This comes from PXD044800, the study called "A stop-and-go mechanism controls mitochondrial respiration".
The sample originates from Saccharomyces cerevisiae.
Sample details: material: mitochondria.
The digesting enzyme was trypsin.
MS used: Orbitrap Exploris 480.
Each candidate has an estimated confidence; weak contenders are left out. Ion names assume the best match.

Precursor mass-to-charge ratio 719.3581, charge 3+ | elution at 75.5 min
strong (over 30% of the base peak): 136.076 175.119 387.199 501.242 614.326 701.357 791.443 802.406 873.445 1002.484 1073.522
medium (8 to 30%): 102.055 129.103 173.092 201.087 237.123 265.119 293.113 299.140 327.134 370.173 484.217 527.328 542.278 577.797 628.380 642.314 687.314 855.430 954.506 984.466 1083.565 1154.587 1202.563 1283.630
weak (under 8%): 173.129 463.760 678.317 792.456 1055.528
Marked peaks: 175.12 = y1, 387.20 = y3, 501.24 = y4, 614.33 = y5, 701.36 = y6, 802.41 = y7, 873.45 = y8, 1002.48 = y9, 1073.52 = y10, 1202.56 = y11, 129.10 = b2 2+, 527.33 = b5, 628.38 = b6, 791.44 = b7, 954.51 = b8, 542.28 = b9 2+, 1154.59 = b10, 577.80 = b10 2+, 1283.63 = b11, 642.31 = b11 2+, 370.17 = y3-NH3, 484.22 = y4-NH3, 855.43 = y8-H2O, 173.09 = int. AT, 201.09 = int. EA, 237.12 = int. TY-CO, 265.12 = int. TY, 293.11 = int. YE, 299.14 = int. YY-CO, 327.13 = int. YY, 102.06 = immonium E, 136.08 = immonium Y
Peptide call: KKGNVTYYEAEATSINPDR, high, 99%
Modifications: none | Monoisotopic mass: 2155.0546 Da | Share of listed intensity explained: 91% | Bonds covered: 14 of 18 | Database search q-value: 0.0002 | Protein match: Rotenone-insensitive NADH-ubiquinone oxidoreductase, mitochondrial (NDI1, P32340) | Location: 118-136 | Order not shown by the fragments: G3-V5, P17-D18